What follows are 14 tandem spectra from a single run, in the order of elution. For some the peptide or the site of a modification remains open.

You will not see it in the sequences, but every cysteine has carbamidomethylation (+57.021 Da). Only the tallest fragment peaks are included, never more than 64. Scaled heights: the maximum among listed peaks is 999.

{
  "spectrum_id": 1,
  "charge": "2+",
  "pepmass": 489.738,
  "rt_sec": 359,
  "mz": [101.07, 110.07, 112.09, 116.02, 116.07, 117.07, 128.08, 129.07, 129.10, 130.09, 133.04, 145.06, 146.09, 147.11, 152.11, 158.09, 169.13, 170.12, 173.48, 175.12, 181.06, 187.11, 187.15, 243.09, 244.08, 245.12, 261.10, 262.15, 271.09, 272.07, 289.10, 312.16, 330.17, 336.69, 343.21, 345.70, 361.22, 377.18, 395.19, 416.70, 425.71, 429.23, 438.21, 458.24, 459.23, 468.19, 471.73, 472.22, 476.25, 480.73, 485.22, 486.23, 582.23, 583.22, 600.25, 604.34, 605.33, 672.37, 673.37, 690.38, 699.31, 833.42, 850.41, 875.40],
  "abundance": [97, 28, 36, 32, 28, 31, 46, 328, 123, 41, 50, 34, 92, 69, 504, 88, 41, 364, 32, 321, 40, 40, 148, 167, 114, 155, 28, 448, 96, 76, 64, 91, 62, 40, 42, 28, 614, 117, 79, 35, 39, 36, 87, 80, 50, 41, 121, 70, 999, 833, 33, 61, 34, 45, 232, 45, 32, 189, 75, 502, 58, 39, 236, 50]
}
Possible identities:
  QCK[hydroxyisobutyryl]DVSR (0.90)
Ions assigned: 101.07 a1, 112.09 imm. R-NH3, 133.04 imm. C(cam), 158.09 y1-NH3, 175.12 y1, 187.11 int VS, 245.12 y2-NH3, 261.10 a2, 262.15 y2, 271.09 b2-H2O, 272.07 b2-NH3, 289.10 b2, 330.17 int K[hydroxyisobutyryl]D, 336.69 y5-H2O++, 343.21 y3-H2O, 345.70 y5++, 361.22 y3, 416.70 y6-H2O++, 425.71 y6++, 429.23 int K[hydroxyisobutyryl]DV, 458.24 y4-H2O, 459.23 y4-NH3, 476.25 y4, 480.73 parent-H2O++, 485.22 b3-H2O, 600.25 b4-H2O, 672.37 y5-H2O, 690.38 y5, 699.31 b5-H2O, 850.41 y6

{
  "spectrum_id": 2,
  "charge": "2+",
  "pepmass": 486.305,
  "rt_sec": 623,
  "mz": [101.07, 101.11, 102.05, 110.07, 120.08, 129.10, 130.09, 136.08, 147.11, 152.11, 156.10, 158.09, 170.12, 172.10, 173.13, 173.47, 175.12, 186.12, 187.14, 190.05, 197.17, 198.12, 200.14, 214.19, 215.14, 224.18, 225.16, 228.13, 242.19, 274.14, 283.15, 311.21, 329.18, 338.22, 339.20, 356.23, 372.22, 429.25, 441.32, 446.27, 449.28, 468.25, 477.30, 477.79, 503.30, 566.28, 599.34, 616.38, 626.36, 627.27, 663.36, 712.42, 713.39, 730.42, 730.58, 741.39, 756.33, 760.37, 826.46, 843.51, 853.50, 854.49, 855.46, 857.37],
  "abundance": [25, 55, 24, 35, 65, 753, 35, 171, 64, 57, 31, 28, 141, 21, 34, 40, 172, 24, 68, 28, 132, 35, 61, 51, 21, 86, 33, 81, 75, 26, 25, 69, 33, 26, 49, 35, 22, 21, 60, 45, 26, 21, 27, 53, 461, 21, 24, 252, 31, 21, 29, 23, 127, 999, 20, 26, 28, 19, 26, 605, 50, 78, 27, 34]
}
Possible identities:
  KLNIGGK[hydroxyisobutyryl]R (0.90)
Ions assigned: 101.11 a1, 158.09 y1-NH3, 175.12 y1, 200.14 int LN-CO, 214.19 a2, 224.18 b2-H2O, 225.16 b2-NH3, 228.13 int LN, 242.19 b2, 329.18 int GGK[hydroxyisobutyryl], 338.22 b3-H2O, 339.20 b3-NH3, 356.23 b3, 372.22 y2-NH3, 429.25 y3-NH3, 446.27 y3, 477.30 parent-H2O++, 477.79 parent-NH3++, 503.30 y4, 616.38 y5, 713.39 y6-NH3, 730.42 y6, 843.51 y7

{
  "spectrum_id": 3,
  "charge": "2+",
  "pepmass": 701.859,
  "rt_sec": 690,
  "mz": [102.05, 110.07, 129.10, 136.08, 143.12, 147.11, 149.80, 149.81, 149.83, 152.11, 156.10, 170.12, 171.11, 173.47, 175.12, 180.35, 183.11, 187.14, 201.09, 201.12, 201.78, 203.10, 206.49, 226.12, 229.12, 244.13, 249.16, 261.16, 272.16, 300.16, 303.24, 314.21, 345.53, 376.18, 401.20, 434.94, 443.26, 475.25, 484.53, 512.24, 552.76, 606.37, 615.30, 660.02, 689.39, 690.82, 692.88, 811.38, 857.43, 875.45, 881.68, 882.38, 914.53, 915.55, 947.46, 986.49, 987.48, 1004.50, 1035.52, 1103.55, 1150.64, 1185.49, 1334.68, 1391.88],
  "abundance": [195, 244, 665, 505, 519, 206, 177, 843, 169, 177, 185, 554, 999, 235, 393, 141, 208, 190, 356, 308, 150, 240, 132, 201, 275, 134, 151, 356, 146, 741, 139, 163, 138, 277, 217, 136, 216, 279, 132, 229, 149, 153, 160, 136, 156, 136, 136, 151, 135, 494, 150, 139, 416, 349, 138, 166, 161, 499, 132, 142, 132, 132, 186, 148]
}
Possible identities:
  VAEVEGEK[hydroxyisobutyryl]VDNK (0.90)
Ions assigned: 102.05 imm. E, 129.10 y1-H2O, 143.12 a2, 147.11 y1, 171.11 b2, 244.13 y2-NH3, 261.16 y2, 272.16 a3, 300.16 b3, 376.18 y3, 401.20 y6-NH3++, 475.25 y4, 689.39 y5, 857.43 y7-H2O, 875.45 y7, 986.49 y8-H2O, 987.48 y8-NH3, 1004.50 y8, 1103.55 y9

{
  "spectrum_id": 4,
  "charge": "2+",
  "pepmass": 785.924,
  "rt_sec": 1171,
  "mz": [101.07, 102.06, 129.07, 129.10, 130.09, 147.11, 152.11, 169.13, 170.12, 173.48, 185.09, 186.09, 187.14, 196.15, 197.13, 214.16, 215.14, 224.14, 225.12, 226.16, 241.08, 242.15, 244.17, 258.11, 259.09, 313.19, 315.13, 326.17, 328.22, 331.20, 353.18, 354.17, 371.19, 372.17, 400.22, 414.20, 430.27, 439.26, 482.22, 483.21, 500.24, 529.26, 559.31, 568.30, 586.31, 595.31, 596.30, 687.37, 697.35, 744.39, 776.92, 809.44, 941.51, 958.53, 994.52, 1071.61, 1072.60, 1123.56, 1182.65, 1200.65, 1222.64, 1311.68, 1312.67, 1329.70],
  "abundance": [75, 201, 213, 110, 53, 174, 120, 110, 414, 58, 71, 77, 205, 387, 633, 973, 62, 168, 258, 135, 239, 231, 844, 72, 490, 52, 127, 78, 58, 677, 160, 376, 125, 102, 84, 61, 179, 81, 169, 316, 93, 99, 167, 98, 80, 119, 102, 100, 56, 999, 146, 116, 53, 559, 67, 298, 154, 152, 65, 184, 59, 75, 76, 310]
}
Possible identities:
  QIEELK[hydroxyisobutyryl]GQEVSPK (0.90)
Ions assigned: 101.07 a1, 102.06 imm. E, 129.10 y1-H2O, 130.09 y1-NH3, 147.11 y1, 185.09 int SP, 186.09 int GQ, 214.16 a2, 224.14 b2-H2O, 225.12 b2-NH3, 226.16 y2-H2O, 241.08 int EE-H2O, 242.15 b2, 244.17 y2, 258.11 int QE, 259.09 int EE, 313.19 y3-H2O, 315.13 int GQE, 328.22 int LK[hydroxyisobutyryl], 331.20 y3, 353.18 b3-H2O, 354.17 b3-NH3, 371.19 b3, 372.17 int IEE, 400.22 int K[hydroxyisobutyryl]GQ, 414.20 int GQEV, 430.27 y4, 482.22 b4-H2O, 483.21 b4-NH3, 500.24 b4, 529.26 int K[hydroxyisobutyryl]GQE, 559.31 y5, 586.31 int EELK[hydroxyisobutyryl], 595.31 b5-H2O, 687.37 y6, 744.39 y7, 776.92 parent-H2O++, 809.44 b6-H2O, 958.53 y8, 994.52 b8-H2O, 1071.61 y9, 1123.56 b9-H2O, 1182.65 y10-H2O, 1200.65 y10, 1222.64 b10-H2O, 1311.68 y11-H2O, 1312.67 y11-NH3, 1329.70 y11

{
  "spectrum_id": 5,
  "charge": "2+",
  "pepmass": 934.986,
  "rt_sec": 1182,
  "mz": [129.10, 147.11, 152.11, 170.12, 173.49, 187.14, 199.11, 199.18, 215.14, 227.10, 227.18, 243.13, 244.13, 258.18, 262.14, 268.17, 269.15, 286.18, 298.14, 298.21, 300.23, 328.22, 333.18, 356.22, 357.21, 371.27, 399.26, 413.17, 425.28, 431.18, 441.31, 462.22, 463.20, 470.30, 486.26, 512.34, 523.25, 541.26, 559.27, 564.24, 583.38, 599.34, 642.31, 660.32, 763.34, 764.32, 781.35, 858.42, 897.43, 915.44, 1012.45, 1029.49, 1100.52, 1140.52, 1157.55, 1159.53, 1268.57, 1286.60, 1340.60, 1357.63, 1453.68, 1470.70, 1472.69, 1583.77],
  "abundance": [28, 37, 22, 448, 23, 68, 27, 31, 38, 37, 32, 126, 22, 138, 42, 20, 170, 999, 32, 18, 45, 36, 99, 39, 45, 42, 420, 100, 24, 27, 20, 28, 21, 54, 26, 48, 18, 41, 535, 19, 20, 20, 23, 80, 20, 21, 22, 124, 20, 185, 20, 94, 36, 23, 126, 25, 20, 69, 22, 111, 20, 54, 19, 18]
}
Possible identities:
  AK[hydroxyisobutyryl]IIAEGANGPTTPEADK (0.90)
Ions assigned: 129.10 y1-H2O, 147.11 y1, 199.11 int PT, 199.18 int II-CO, 227.10 int PE, 227.18 int II, 258.18 a2, 262.14 y2, 268.17 b2-H2O, 269.15 b2-NH3, 286.18 b2, 298.14 int PEA, 298.21 int IIA, 300.23 int K[hydroxyisobutyryl]I-CO, 328.22 int K[hydroxyisobutyryl]I, 333.18 y3, 371.27 a3, 399.26 b3, 413.17 int PEAD, 441.31 int K[hydroxyisobutyryl]II, 462.22 y4, 512.34 b4, 541.26 y5-H2O, 559.27 y5, 583.38 b5, 642.31 y6-H2O, 660.32 y6, 858.42 y8, 897.43 y9-H2O, 915.44 y9, 1012.45 y10-NH3, 1029.49 y10, 1100.52 y11, 1140.52 y12-NH3, 1157.55 y12, 1268.57 y13-H2O, 1286.60 y13, 1340.60 y14-NH3, 1357.63 y14, 1453.68 y15-NH3, 1470.70 y15

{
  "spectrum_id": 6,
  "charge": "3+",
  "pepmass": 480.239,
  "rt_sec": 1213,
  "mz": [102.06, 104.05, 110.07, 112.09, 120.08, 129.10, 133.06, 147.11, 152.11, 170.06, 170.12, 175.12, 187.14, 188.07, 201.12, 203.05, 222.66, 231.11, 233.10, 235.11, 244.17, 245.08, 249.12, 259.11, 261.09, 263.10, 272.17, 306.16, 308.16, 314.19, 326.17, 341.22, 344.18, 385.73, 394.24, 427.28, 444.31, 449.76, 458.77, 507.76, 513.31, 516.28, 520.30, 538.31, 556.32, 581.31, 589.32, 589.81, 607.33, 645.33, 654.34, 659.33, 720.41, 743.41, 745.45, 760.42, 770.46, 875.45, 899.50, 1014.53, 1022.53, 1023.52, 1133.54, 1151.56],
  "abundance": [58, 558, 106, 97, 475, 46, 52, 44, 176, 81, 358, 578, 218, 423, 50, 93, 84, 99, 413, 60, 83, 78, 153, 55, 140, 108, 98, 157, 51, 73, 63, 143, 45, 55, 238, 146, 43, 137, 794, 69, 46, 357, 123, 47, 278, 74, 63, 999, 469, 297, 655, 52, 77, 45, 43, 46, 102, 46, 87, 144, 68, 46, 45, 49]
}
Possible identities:
  MEFDEK[hydroxyisobutyryl]ELRR (0.90)
Ions assigned: 102.06 imm. E, 104.05 imm. M, 112.09 imm. R-NH3, 120.08 imm. F, 175.12 y1, 222.66 y3++, 233.10 a2, 235.11 int FD-CO, 245.08 int DE, 261.09 b2, 263.10 int FD, 314.19 y2-NH3, 326.17 int EK[hydroxyisobutyryl]-H2O, 344.18 int EK[hydroxyisobutyryl], 385.73 y5-NH3++, 394.24 y5++, 427.28 y3-NH3, 444.31 y3, 449.76 y6-H2O++, 458.77 y6++, 507.76 y7-NH3++, 516.28 y7++, 556.32 y4-NH3, 581.31 y8-NH3++, 589.81 y8++, 645.33 y9-H2O++, 654.34 y9++, 770.46 y5-NH3, 899.50 y6-NH3, 1014.53 y7-NH3

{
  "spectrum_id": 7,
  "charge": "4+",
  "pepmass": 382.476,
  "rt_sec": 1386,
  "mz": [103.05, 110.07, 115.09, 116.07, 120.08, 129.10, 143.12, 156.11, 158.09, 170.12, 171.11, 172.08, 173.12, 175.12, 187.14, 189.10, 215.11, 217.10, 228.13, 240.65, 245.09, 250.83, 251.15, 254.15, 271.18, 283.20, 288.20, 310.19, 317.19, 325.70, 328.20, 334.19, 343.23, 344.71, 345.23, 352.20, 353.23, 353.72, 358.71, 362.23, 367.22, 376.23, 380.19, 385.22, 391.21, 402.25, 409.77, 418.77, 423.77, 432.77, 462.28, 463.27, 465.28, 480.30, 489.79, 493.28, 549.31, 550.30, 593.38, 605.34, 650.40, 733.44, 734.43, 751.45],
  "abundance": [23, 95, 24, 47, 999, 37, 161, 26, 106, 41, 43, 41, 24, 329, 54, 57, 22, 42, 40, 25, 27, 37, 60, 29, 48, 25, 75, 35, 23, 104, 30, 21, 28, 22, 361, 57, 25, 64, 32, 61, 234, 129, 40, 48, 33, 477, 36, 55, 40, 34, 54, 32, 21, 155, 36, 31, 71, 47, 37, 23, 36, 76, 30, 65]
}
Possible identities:
  KK[hydroxyisobutyryl]HLGTLNFGGIR (0.75)
  K[hydroxyisobutyryl]KHLGTLNFGGIR (0.15)
Ions assigned for the first candidate: 110.07 imm. H, 120.08 imm. F, 143.12 int LG-CO, 158.09 y1-NH3, 171.11 int LG, 173.12 y3++, 175.12 y1, 228.13 int LN, 240.65 b3++, 251.15 b6+++, 271.18 y2-NH3, 288.20 y2, 317.19 b5-NH3++, 325.70 b5++, 328.20 y3-NH3, 343.23 b2, 345.23 y3, 352.20 int K[hydroxyisobutyryl]H, 367.22 b6-H2O++, 376.23 b6++, 385.22 y4-NH3, 402.25 y4, 423.77 b7-H2O++, 432.77 b7++, 462.28 b3-H2O, 463.27 b3-NH3, 465.28 int K[hydroxyisobutyryl]HL, 480.30 b3, 489.79 b8++, 549.31 y5, 593.38 b4, 650.40 b5, 733.44 b6-H2O, 751.45 b6

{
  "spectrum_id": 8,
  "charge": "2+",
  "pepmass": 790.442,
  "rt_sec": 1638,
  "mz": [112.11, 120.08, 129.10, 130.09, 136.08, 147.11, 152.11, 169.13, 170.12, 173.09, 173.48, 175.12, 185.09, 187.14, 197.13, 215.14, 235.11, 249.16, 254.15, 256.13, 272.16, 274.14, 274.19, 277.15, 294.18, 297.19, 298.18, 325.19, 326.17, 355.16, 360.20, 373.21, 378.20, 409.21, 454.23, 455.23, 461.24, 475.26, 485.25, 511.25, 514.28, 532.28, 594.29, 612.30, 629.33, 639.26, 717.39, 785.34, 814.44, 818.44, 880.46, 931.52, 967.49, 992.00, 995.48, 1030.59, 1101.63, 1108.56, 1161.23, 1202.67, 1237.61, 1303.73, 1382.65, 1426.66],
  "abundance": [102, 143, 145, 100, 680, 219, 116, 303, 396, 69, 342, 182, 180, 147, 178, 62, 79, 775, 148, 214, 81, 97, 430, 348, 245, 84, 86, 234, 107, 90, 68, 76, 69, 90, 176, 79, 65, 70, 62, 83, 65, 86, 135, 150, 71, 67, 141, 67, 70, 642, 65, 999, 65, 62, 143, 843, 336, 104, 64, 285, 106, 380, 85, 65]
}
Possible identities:
  YLTTAVITNK[hydroxyisobutyryl]DVR (0.90)
Ions assigned: 136.08 imm. Y, 173.09 int TA, 175.12 y1, 187.14 int LT-CO, 197.13 int LT-H2O, 215.14 int LT, 249.16 a2, 254.15 int TAV-H2O, 256.13 int TTA-H2O, 272.16 int TAV, 274.14 int TTA, 274.19 y2, 277.15 b2, 360.20 b3-H2O, 373.21 int TTAV, 378.20 b3, 461.24 b4-H2O, 532.28 b5-H2O, 717.39 y5, 818.44 y6, 931.52 y7, 1030.59 y8, 1101.63 y9, 1202.67 y10, 1303.73 y11

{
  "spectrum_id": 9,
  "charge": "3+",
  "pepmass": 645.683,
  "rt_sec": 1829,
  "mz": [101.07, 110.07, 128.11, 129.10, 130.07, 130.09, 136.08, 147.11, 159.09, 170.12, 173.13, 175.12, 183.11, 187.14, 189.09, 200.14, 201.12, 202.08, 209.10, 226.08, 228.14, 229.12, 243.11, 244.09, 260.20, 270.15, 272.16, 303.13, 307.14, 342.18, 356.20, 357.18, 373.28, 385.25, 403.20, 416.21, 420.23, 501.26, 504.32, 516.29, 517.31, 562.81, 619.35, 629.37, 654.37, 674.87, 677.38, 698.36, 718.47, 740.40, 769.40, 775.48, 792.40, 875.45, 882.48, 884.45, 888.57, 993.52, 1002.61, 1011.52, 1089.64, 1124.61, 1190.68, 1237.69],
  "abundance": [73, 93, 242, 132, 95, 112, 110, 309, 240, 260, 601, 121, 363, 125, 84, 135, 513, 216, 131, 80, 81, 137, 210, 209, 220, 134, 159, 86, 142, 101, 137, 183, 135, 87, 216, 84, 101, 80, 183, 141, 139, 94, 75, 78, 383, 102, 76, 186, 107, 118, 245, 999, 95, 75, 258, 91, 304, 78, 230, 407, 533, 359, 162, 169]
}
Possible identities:
  IDQVNQLLELDHQK[hydroxyisobutyryl]R (0.90)
Ions assigned: 101.07 imm. Q, 110.07 imm. H, 175.12 y1, 201.12 a2, 229.12 b2, 342.18 int QVN, 356.20 int NQL, 357.18 b3, 517.31 y3, 562.81 y8++, 619.35 y9++, 654.37 y4, 674.87 y10-NH3++, 740.40 y11++, 769.40 y5, 882.48 y6, 993.52 y7-H2O, 1011.52 y7, 1124.61 y8, 1237.69 y9

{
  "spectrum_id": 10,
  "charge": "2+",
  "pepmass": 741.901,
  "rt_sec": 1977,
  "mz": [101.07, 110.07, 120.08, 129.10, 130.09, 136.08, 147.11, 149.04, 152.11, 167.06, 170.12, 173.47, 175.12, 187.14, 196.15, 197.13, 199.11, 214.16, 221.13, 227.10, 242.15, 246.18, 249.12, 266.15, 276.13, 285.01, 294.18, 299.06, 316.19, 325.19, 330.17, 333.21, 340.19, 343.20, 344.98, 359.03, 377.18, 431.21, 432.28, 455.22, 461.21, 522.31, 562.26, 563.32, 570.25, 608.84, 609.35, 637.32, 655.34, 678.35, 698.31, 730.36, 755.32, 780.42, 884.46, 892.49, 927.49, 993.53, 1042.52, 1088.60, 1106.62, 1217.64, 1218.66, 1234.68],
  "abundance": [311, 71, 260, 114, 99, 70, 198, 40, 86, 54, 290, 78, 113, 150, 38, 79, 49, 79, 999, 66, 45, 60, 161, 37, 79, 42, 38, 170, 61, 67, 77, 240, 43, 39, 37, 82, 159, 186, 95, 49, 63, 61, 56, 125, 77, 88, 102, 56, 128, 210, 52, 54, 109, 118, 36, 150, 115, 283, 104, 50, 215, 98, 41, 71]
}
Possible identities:
  TFQLTK[hydroxyisobutyryl]DMVSVK (0.90)
Ions assigned: 101.07 imm. Q, 120.08 imm. F, 129.10 y1-H2O, 130.09 y1-NH3, 147.11 y1, 214.16 int QL-CO, 221.13 a2, 242.15 int QL, 246.18 y2, 249.12 b2, 276.13 int FQ, 316.19 y3-NH3, 325.19 int QLT-H2O, 330.17 int K[hydroxyisobutyryl]D, 333.21 y3, 343.20 int QLT, 377.18 b3, 431.21 int TK[hydroxyisobutyryl]D, 432.28 y4, 461.21 int K[hydroxyisobutyryl]DM, 562.26 int TK[hydroxyisobutyryl]DM, 563.32 y5, 608.84 y10-H2O++, 609.35 y10-H2O++ isotope, 678.35 y6, 892.49 y7, 993.53 y8, 1088.60 y9-H2O, 1106.62 y9, 1217.64 y10-NH3, 1234.68 y10

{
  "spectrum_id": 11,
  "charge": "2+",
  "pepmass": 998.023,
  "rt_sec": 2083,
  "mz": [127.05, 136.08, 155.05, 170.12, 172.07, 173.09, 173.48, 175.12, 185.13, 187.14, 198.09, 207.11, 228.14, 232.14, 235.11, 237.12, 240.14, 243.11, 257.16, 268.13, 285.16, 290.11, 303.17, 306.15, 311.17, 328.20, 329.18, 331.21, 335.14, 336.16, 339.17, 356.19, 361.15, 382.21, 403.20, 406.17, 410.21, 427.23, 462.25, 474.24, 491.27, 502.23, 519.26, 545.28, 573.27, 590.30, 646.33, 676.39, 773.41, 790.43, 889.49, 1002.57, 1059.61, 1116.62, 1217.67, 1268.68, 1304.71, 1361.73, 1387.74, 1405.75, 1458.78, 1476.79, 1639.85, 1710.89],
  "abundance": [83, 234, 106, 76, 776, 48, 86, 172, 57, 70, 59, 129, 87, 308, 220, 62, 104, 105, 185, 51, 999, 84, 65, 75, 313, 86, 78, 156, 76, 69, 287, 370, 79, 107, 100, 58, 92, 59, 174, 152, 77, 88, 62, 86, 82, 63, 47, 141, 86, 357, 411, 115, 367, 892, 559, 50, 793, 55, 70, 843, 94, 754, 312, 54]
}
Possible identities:
  GNLAYATSTGGIVNK[hydroxyisobutyryl]MVGR (0.90)
Ions assigned: 136.08 imm. Y, 155.05 b2-NH3, 172.07 b2, 173.09 int AT, 175.12 y1, 185.13 int LA, 207.11 int AY-CO, 228.14 int NL, 232.14 y2, 235.11 int AY, 257.16 a3, 268.13 b3-NH3, 285.16 b3, 306.15 int AYA, 328.20 a4, 329.18 int NK[hydroxyisobutyryl], 331.21 y3, 336.16 int YAT, 339.17 b4-NH3, 356.19 b4, 462.25 y4, 491.27 a5, 502.23 b5-NH3, 519.26 b5, 573.27 b6-NH3, 590.30 b6, 676.39 y5, 773.41 y6-NH3, 790.43 y6, 889.49 y7, 1002.57 y8, 1059.61 y9, 1116.62 y10, 1217.67 y11, 1304.71 y12, 1387.74 y13-H2O, 1405.75 y13, 1458.78 y14-H2O, 1476.79 y14, 1639.85 y15, 1710.89 y16

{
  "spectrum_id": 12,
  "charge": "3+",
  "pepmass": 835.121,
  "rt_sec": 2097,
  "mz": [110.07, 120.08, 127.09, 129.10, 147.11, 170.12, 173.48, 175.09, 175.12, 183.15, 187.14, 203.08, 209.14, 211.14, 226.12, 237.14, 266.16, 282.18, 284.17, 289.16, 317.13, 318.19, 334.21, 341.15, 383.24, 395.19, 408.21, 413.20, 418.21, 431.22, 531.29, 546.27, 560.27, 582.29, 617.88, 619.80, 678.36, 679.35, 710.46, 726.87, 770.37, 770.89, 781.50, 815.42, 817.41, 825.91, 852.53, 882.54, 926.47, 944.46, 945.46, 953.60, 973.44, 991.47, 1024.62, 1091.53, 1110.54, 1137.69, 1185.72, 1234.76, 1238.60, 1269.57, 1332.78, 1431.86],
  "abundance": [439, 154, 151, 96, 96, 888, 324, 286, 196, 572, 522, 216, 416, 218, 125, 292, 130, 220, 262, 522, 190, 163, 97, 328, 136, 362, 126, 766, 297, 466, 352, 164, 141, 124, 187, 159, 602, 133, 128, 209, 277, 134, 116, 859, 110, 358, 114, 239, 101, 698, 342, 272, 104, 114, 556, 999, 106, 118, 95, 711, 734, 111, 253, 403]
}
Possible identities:
  AMNPQDLQNTGVPIAATAK[hydroxyisobutyryl]LVHK (0.90)
Ions assigned: 110.07 imm. H, 129.10 y1-H2O, 147.11 y1, 175.09 a2, 203.08 b2, 266.16 y2-H2O, 284.17 y2, 317.13 b3, 383.24 y3, 617.88 y11++, 710.46 y5, 781.50 y6, 882.54 y7, 1024.62 y9, 1137.69 y10, 1234.76 y11

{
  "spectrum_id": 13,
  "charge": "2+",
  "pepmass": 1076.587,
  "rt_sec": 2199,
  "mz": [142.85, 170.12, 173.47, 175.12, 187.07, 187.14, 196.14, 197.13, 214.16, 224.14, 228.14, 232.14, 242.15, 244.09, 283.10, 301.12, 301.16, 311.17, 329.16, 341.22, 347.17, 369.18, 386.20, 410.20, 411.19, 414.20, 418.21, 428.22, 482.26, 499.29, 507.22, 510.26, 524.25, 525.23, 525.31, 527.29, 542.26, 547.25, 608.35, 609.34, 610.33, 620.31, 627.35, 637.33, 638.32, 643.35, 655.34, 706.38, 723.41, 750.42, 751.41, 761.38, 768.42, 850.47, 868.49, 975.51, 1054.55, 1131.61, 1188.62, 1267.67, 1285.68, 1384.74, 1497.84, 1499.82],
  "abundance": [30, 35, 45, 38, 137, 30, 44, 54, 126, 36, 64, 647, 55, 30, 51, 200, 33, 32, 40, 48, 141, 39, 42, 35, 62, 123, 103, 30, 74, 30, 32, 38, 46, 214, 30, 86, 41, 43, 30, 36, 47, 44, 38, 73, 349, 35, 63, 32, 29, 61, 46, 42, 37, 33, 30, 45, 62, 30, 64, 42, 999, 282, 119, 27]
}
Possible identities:
  QIGENLIVPGGVK[hydroxyisobutyryl]TIEAN[Deamidated]GR (0.40)
Ions assigned: 175.12 y1, 187.07 int GE, 197.13 int VP, 214.16 a2, 224.14 b2-H2O, 228.14 int NL, 232.14 y2, 242.15 b2, 244.09 int EN, 283.10 int GEN-H2O, 301.12 int GEN, 311.17 int VPGG, 329.16 y3-H2O, 341.22 int NLI, 347.17 y3, 410.20 b4-H2O, 411.19 b4-NH3, 414.20 int IGEN, 418.21 y4, 428.22 b4, 524.25 b5-H2O, 525.23 b5-NH3, 525.31 int PGGVK[hydroxyisobutyryl], 542.26 b5, 547.25 y5, 637.33 b6-H2O, 638.32 b6-NH3, 643.35 y12++, 655.34 b6, 750.42 b7-H2O, 751.41 b7-NH3, 761.38 y7, 768.42 b7, 850.47 b8-NH3, 975.51 y8, 1131.61 y10, 1188.62 y11, 1267.67 y12-H2O, 1285.68 y12, 1384.74 y13, 1497.84 y14

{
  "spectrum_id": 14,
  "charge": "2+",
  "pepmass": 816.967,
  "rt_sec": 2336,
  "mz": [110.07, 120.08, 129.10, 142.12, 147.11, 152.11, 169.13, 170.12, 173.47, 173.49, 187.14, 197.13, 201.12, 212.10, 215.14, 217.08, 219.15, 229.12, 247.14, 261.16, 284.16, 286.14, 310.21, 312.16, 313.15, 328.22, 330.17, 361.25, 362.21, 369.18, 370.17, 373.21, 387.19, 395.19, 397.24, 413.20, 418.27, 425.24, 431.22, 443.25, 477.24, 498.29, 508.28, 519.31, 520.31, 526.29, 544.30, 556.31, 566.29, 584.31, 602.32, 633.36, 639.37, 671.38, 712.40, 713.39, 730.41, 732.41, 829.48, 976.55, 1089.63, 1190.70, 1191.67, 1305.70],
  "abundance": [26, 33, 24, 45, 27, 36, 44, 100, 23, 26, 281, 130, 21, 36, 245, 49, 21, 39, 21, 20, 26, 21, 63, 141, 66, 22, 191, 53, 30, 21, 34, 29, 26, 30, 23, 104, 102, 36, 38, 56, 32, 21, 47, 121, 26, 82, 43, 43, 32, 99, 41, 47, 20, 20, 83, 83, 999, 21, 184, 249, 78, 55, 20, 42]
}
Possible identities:
  LTLDTIFVPNTGK[hydroxyisobutyryl]K (0.90)
Ions assigned: 120.08 imm. F, 129.10 y1-H2O, 147.11 y1, 187.14 a2, 197.13 b2-H2O, 201.12 int LD-CO, 212.10 int PN, 215.14 b2, 217.08 int DT, 219.15 int FV-CO, 229.12 int LD, 247.14 int FV, 261.16 int IF, 310.21 b3-H2O, 312.16 int TLD-H2O, 313.15 int PNT, 328.22 b3, 330.17 int TLD, 361.25 y2, 362.21 int TIF, 370.17 int PNTG, 373.21 int TGK[hydroxyisobutyryl], 418.27 y3, 425.24 b4-H2O, 431.22 int TLDT, 443.25 b4, 477.24 int DTIF, 519.31 y4, 526.29 b5-H2O, 544.30 b5, 584.31 int PNTGK[hydroxyisobutyryl], 633.36 y5, 639.37 b6-H2O, 712.40 y6-H2O, 713.39 y6-NH3, 730.41 y6, 829.48 y7, 976.55 y8, 1089.63 y9, 1305.70 y11

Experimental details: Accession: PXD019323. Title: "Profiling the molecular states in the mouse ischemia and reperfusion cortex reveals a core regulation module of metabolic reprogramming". In terms of species, the sample is from Mus musculus. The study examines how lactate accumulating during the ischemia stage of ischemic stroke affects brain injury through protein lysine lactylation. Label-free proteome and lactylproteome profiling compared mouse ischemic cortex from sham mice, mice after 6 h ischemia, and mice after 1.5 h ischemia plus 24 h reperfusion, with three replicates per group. For digestion, trypsin was used. The mass spectrometer used was Q Exactive Plus, with HCD as the fragmentation method.